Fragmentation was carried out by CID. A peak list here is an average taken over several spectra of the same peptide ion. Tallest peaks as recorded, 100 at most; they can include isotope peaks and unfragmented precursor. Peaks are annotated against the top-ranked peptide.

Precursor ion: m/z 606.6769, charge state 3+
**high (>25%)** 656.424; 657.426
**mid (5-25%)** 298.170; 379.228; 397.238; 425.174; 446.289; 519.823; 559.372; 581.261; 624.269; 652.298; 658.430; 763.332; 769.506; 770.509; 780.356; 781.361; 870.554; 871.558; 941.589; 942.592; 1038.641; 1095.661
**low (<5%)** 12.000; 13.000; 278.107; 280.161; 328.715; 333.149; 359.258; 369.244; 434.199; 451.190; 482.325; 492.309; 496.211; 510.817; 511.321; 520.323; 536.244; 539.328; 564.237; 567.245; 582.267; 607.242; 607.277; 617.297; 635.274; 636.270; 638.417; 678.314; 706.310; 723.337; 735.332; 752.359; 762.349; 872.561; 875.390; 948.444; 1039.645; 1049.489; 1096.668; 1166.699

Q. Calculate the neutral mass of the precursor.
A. 1817.009 Da; that is (m/z − 1.00728) times 3.

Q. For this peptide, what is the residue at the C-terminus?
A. K = lysine.

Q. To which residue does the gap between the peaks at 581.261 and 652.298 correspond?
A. The separation is 71.037, consistent with alanine (A) at residue mass 71.037.

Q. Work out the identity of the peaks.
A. y3 359.26; y4 446.29; y5 559.37; y6 656.42; y6++ 328.72; y7 769.51; y8 870.55; y9 941.59; y10 1038.64; y10++ 519.82; y11 1095.66; y12 1166.70; b4 434.20; b5 581.26; b6 652.30; b7 723.34; b8 780.36; b10 948.44; b11 1049.49; y6-H2O 638.42; y10-H2O++ 510.82; y11-H2O++ 539.33; b5-NH3 564.24; b6-NH3 635.27; b7-NH3 706.31; b8-H2O 762.35; b8-NH3 763.33; a8 752.36; internal-YN 278.11; internal-PLS-H2O 280.16; internal-PLS 298.17; internal-NFA 333.15; internal-PLSV 397.24; internal-YNF 425.17; internal-YNFA 496.21; y10-H2O++ isotope 511.32; y10++ isotope 520.32; b5 isotope 582.27; b6-NH3 isotope 636.27; y6 isotope 657.43; y6 2nd isotope 658.43; y7 isotope 770.51; b8 isotope 781.36; y8 isotope 871.56; y8 2nd isotope 872.56; y9 isotope 942.59; y10 isotope 1039.65; y11 isotope 1096.67

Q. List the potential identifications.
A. GVYNFAAGPATLPLSVLK [near certain]

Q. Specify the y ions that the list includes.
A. y3, y4, y5, y6, y7, y8, y9, y10, y11 and y12.